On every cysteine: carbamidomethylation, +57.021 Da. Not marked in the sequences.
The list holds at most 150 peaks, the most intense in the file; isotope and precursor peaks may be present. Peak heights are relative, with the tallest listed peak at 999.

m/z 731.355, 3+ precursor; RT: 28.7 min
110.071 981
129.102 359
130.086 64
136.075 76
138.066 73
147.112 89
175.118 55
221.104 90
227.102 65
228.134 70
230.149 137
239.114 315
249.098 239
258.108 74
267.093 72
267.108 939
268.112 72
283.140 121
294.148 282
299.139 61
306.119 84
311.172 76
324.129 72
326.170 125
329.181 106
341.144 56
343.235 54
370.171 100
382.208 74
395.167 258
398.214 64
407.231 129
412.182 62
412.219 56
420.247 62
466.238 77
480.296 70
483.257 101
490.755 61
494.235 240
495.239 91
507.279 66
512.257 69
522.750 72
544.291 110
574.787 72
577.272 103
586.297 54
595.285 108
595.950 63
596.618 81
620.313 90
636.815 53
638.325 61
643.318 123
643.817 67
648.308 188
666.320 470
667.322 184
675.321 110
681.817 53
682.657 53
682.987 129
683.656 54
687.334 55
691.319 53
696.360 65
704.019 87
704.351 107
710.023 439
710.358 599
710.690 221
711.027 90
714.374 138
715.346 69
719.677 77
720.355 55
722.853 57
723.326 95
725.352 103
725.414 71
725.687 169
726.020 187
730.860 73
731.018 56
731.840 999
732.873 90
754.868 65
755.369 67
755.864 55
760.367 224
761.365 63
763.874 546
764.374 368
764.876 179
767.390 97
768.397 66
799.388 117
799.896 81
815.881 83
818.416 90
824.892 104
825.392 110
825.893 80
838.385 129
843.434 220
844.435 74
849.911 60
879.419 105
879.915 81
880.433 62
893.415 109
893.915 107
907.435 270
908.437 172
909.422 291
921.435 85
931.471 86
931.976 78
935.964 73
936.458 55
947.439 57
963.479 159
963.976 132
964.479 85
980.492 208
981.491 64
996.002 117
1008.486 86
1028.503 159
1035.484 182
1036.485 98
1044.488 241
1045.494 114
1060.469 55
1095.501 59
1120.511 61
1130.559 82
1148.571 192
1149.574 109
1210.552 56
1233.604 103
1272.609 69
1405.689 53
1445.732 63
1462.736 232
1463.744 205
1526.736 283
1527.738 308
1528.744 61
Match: HEGAVTAPGTNLHFSEHLM[+15.9949]K (very high)
Modified residues: oxidation on M19 | Formula: C95H146N28O30S | Backbone bonds with an ion: 16 of 19 | Measured neutral mass: 2191.043 Da
Assigned peaks:
110.07  immonium H
129.10  y1-H2O
130.09  y1-NH3
147.11  y1
228.13  internal NL
230.15  y2-CH4SO
239.11  a2
249.10  b2-H2O
258.11  internal EGA
267.11  b2
268.11  b2 13C
294.15  y2
306.12  b3-H2O
311.17  internal TNL-H2O
324.13  b3
329.18  internal TNL
343.24  y3-CH4SO
370.17  internal PGTN
395.17  b4
407.23  y3
466.24  a5
480.30  y4-CH4SO
483.26  internal PGTNL
494.24  b5
495.24  b5 13C
522.75  y8 2+
544.29  y4
574.79  b12 2+
577.27  b6-H2O
595.29  b6
620.31  internal PGTNLH
638.33  a7
643.32  b13 2+
643.82  b13 2+ 13C
648.31  b7-H2O
666.32  b7
667.32  b7 13C
710.02  precursor-CH4SO 3+
710.36  precursor-CH4SO 3+ 13C
710.69  precursor-CH4SO 3+ 13C2
711.03  precursor-CH4SO 3+ 13C3
715.35  y12 2+
725.35  precursor-H2O 3+
725.69  precursor-NH3 3+
726.02  precursor-NH3 3+ 13C
754.87  y13-H2O 2+
755.37  y13-H2O 2+ 13C
755.86  y13-H2O 2+ 13C2
760.37  y6
761.37  y6 13C
763.87  y13 2+
764.37  y13 2+ 13C
764.88  y13 2+ 13C2
767.39  y14-CH4SO 2+
799.39  y14 2+
799.90  y14 2+ 13C
815.88  b16-H2O 2+
824.89  b16 2+
825.39  b16 2+ 13C
825.89  b16 2+ 13C2
843.43  y7-CH4SO
844.44  y7-CH4SO 13C
849.91  y15 2+
893.42  b17 2+
893.92  b17 2+ 13C
907.44  y7
908.44  y7 13C
921.44  b10
963.48  y18 2+
963.98  y18 2+ 13C
964.48  y18 2+ 13C2
980.49  y8-CH4SO
981.49  y8-CH4SO 13C
1035.48  b11
1036.49  b11 13C
1044.49  y8
1045.49  y8 13C
1130.56  b12-H2O
1148.57  b12
1149.57  b12 13C
1462.74  y13-CH4SO
1463.74  y13-CH4SO 13C
1526.74  y13
1527.74  y13 13C
1528.74  y13 13C2

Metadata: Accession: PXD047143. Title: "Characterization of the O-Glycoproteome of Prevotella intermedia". Sampled organism(s): Prevotella intermedia ATCC 25611 = DSM 20706. Digest: trypsin. Run on Orbitrap Fusion Lumos.